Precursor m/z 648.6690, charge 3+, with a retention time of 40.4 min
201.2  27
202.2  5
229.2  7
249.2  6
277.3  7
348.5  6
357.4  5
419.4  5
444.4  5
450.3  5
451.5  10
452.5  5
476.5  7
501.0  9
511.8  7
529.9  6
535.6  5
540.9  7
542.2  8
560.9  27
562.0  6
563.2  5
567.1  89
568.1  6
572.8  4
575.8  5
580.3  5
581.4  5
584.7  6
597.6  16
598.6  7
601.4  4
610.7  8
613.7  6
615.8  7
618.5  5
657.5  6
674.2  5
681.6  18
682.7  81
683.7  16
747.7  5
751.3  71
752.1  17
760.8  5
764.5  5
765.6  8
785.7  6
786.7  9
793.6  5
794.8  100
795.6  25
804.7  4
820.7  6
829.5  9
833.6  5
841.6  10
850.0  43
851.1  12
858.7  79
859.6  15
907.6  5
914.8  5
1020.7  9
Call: DIQSHGIIRNETEYLR (confidence 0.99)
Modifications: none
Theoretical neutral mass: 1942.9861 Da
Error: -0.5 ppm
Bond coverage: 11 of 15
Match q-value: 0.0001
Protein: F-actin-capping protein subunit alpha (CAPZA3, A0A8D0M9B4)
Organism: Sus scrofa
Annotated peaks: 451.5 (y3), 580.3 (y4), 681.6 (y5), 540.9 (y8 2+), 597.6 (y9 2+), 682.7 (y11 2+), 751.3 (y12 2+), 794.8 (y13 2+), 858.7 (y14 2+), 610.7 (y15 3+), 229.2 (b2), 357.4 (b3), 444.4 (b4), 1020.7 (b9), 747.7 (b13 2+), 201.2 (a2)

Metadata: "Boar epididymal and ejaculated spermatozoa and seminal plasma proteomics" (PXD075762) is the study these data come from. The biological material was derived from Sus scrofa domesticus. Sample details: strain: Pietrain; material: epididymal spermatozoa; health: mature fertile; fraction: gel band 14; extract: SDS extraction, SDS-PAGE in-gel tryptic digest. The peptides result from digestion with trypsin. The instrument was LTQ Orbitrap Velos, and the fragmentation method was CID. Fragments were measured at unit resolution, so match them within 0.5 m/z.